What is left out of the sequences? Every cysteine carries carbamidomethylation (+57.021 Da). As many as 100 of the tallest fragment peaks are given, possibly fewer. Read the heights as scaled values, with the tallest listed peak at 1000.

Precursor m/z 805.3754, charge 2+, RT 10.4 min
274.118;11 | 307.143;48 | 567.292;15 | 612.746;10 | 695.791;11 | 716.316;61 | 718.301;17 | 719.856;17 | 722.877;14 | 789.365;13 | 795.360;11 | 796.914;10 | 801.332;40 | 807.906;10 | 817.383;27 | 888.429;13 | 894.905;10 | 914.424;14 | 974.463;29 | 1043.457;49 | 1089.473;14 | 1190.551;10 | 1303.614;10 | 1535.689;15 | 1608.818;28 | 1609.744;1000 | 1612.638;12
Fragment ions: nothing assigned
Likeliest peptide: unidentified
Precursor neutral mass: 1608.736 Da

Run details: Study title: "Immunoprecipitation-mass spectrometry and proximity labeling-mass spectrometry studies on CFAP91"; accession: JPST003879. Sample species: Mus musculus. The sample: method: nanoLC-MS/MS, timsTOF Pro. enzyme=trypsin.